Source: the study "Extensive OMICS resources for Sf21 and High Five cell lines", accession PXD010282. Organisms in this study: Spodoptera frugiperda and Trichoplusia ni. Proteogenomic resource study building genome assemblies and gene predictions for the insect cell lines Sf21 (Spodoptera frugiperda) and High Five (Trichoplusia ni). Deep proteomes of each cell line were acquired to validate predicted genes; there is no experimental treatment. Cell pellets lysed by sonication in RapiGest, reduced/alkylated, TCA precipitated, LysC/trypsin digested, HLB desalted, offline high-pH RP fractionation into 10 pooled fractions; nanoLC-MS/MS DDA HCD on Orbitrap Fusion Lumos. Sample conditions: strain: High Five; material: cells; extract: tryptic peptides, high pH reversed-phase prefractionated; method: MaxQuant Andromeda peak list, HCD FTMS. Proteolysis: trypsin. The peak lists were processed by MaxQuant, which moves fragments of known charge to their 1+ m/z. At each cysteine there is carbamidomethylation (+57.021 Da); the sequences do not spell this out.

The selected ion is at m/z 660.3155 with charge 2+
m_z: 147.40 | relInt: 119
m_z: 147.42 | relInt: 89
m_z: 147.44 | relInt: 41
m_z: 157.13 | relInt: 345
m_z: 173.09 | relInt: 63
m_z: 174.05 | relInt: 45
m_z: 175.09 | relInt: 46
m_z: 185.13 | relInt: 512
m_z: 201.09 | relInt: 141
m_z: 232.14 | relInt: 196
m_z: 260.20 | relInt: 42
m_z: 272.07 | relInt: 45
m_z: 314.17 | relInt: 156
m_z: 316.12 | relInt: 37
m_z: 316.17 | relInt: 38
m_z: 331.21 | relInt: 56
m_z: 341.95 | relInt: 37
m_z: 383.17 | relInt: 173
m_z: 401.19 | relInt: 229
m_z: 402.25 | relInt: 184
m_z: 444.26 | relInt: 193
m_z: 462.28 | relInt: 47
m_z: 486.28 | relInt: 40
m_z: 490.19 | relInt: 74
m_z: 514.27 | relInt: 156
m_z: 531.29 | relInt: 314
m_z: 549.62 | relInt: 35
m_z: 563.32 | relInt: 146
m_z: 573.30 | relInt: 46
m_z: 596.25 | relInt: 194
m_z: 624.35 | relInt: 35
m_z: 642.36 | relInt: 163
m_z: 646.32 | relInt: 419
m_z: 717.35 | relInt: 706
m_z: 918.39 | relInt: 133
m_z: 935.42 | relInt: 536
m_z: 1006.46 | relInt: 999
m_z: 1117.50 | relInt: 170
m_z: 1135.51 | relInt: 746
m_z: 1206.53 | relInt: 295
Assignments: 1006.46: y9, 1135.51: y10, 717.35: y7, 935.42: y8, 185.13: b2, 646.32: y6, 157.13: a2, 531.29: y5, 1206.53: y11, 232.14: y2, 402.25: y4, 1117.50: y10-18, 514.27: y5-17, 314.17: b3, 201.09: internal-AE, 490.19: internal-AEAW[Dioxidation], 173.09: internal-AE-28, 331.21: y3
Call: LAEAW[Dioxidation]ADEAVGR
Reliability: 90%
Error: +0.8 ppm; Matched intensity: 75%; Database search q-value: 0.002; Species: Trichoplusia ni; Residues the ladder does not order: G11-R12